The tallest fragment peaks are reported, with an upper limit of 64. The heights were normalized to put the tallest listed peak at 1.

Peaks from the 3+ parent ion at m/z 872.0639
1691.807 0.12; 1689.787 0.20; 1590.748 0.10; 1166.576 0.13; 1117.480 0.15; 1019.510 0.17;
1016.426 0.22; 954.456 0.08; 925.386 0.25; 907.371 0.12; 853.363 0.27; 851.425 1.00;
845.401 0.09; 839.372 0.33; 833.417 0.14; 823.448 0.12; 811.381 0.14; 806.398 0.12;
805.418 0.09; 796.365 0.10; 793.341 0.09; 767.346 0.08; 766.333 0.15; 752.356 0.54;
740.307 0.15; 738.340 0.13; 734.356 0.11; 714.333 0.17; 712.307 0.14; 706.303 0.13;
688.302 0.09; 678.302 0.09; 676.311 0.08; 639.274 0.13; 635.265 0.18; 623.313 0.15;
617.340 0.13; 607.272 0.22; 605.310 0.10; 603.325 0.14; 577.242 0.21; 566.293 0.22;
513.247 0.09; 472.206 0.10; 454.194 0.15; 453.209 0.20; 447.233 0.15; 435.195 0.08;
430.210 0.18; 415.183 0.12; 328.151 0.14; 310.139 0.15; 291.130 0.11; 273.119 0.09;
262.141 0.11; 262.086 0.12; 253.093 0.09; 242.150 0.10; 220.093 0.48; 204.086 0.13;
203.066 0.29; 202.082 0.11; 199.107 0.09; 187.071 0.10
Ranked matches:
- LSHDLGEVPAFNM(+15.99)YVPTESGYASN (prob. 99%)
Theoretical neutral mass: 2613.1693 Da
Matched intensity: 61%
Bonds covered: 12 of 23
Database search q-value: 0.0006
Protein's organism: Drosophila melanogaster
Termini: one end was not made by the enzyme
Order not shown by the fragments: L1-D4, P9-A10, N12-M13, Y14-V15, P16-G20, S23-N24
Annotation: 187.071: int(GE) | 199.107: int(PT) | 202.082: y2-H2O | 203.066: y2-NH3 | 220.093: y2 | 253.093: int(HD) | 262.086: int(NM(+15.99)) | 273.119: y3-H2O | 291.130: y3 | 310.139: int(PTE-H2O) | 328.151: int(PTE) | 415.183: int(DLGE) | 430.210: int(PAFN) | 435.195: b4-H2O | 453.209: b4 | 454.194: y4 | 472.206: int(PTESG) | 566.293: b5 | 577.242: int(PAFNM(+15.99)) | 605.310: b6-H2O | 623.313: b6 | 635.265: int(PTESGY) | 714.333: b13^2 | 740.307: int(PAFNM(+15.99)Y) | 752.356: b7 | 833.417: b8-H2O | 845.401: b15^2 | 851.425: b8 | 907.371: y9-H2O | 925.386: y9 | 1019.510: b10 | 1166.576: b11 | 1689.787: b15

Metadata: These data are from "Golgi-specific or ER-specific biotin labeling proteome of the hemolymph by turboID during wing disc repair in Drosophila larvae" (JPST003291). Sample origin: Drosophila melanogaster. Sample conditions: material: larval hemolymph; genotype: fat body Mgat2-V5-TurboID (Golgi-targeted); treatment: wing disc ablation. The peptides result from digestion with trypsin. Mass spectrometer: Q Exactive. Fragmentation method: HCD.